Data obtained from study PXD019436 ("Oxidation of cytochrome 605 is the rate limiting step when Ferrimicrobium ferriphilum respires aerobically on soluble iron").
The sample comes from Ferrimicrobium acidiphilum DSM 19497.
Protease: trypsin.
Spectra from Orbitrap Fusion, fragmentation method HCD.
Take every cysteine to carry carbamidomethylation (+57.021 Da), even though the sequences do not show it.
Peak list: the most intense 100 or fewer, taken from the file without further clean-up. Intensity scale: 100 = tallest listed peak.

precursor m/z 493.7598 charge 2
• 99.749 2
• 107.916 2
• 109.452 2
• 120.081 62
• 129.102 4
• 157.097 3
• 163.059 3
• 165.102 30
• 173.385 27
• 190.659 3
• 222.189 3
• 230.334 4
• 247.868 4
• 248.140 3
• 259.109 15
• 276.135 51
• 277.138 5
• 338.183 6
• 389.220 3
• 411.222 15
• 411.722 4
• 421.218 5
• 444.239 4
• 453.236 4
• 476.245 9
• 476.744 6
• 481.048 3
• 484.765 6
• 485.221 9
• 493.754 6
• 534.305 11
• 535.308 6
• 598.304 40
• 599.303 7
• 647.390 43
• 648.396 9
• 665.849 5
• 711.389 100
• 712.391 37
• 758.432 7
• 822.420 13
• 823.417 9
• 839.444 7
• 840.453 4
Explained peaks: y2 +YR (338.18), y3 +M[Oxidation] (485.22), y4 +L (598.30), y5 +I (711.39), y6 +Q (839.44), b2 +FQ (276.14), b3 +I (389.22), y3-CH4SO (421.22), y4-CH4SO (534.31), y5-CH4SO (647.39), y6-NH3 (822.42), b2-NH3 (259.11), a2 (248.14), immonium F (120.08), b2 13C (277.14), y4-CH4SO 13C (535.31), y4 13C (599.30), y5-CH4SO 13C (648.40), y5 13C (712.39), y6-NH3 13C (823.42), y6 13C (840.45)
Best hit: FQILM[Oxidation]YR - 0.99
Mods: oxidation on M5 | Error: -0.5 ppm | Bonds covered: 5 of 6 | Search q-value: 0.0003 | Precursor neutral mass: 985.505 Da | Order taken from the database: Y6-R7